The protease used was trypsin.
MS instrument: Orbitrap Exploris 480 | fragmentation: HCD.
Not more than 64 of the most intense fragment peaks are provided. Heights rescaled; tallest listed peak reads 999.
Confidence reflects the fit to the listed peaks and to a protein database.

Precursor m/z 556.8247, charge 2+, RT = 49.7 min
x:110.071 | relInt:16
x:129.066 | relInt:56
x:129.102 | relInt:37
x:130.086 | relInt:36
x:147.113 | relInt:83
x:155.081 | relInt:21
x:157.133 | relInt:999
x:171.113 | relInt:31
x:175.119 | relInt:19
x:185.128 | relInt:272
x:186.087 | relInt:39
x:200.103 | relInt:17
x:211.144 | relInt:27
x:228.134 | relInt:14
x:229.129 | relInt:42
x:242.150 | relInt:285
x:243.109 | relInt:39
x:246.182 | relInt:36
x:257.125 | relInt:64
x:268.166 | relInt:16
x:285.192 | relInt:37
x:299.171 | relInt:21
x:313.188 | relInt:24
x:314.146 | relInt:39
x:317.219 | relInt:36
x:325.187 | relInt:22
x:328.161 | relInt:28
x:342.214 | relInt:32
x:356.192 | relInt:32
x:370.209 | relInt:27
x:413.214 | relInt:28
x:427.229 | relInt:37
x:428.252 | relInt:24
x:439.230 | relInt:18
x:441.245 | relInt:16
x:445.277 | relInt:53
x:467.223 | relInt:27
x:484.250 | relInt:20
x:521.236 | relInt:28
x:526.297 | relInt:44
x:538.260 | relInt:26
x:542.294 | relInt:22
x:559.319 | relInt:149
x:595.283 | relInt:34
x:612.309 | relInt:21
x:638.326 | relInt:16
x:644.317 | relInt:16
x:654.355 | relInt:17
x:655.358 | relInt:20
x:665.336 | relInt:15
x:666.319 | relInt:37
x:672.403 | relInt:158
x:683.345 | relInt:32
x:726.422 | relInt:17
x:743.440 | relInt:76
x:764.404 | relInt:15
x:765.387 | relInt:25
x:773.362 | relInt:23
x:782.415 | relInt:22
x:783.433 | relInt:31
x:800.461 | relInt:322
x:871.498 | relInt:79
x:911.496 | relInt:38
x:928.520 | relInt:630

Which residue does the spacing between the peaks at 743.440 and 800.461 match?
The distance between the peaks is 57.021, which fits the residue mass of glycine (G), 57.021.

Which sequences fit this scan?
#1 AIGAGALNQAVK (high, 99%)

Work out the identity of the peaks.
int(GA) 129.066
y1-18 129.102
y1-17 130.086
y1 147.113
a2 157.133
int(IG) 171.113
b2 185.128
int(GAG) 186.087
int(QA) 200.103
int(LN) 228.134
b3 242.150
int(NQ) 243.109
y2 246.182
int(GAGA) 257.125
a4 285.192
int(ALN) 299.171
b4 313.188
int(NQA) 314.146
y3 317.219
a5 342.214
int(LNQ) 356.192
b5 370.209
int(NQAV) 413.214
int(ALNQ) 427.229
y4-17 428.252
b6 441.245
y4 445.277
y5-17 542.294
y5 559.319
y6 672.403
y7 743.440
y8-17 783.433
y8 800.461
y9 871.498
y10-17 911.496
y10 928.520